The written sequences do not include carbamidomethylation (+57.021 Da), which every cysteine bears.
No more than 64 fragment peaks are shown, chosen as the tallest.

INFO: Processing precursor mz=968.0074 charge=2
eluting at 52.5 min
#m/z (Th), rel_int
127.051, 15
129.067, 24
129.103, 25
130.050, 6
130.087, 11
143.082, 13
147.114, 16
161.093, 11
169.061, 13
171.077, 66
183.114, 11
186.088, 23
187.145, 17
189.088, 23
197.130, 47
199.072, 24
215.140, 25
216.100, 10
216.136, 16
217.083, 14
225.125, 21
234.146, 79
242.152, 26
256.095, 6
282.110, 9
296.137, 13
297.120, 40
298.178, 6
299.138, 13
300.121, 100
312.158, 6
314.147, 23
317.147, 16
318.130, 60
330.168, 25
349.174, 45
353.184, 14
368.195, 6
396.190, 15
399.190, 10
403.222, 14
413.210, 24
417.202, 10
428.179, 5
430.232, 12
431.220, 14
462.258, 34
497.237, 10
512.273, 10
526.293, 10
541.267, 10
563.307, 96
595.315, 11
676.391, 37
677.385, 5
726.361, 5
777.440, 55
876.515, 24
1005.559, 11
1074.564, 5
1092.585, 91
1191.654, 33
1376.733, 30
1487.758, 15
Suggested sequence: TSQ[+0.9840]IQGQVSEVTLTLDSK
Certainty: weak, 50%
Could also be: TSQIQ[+0.9840]GQVSEVTLTLDSK (very weak, 25%); TSQIQGQVSEVTLTLDSK selected as M+1 (very weak, 20%)
Protein's organism: Homo sapiens
Peak annotations (first sequence): y1-H2O 129.103; y1-NH3 130.087; y1 147.114; a2 161.093; b2-H2O 171.077; internal QG 186.088; internal TL-CO 187.145; b2 189.088; internal TL-H2O 197.130; internal SQ[+0.9840]-H2O 199.072; internal TL 215.140; y2-H2O 216.136; internal SQ[+0.9840] 217.083; y2 234.146; internal IQ 242.152; b3-H2O 300.121; internal SQ[+0.9840]I-H2O 312.158; internal QGQ 314.147; b3 318.130; internal SQ[+0.9840]I 330.168; y3 349.174; a4 403.222; b4-H2O 413.210; internal SEVT 417.202; b4 431.220; y4 462.258; b5-H2O 541.267; y5 563.307; y6 676.391; y7 777.440; y8 876.515; y9 1005.559; y10 1092.585; y11 1191.654; y13 1376.733; y14-NH3 1487.758

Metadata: The sample is from Homo sapiens. Digestion protease: trypsin. The peptide ions were fragmented by HCD.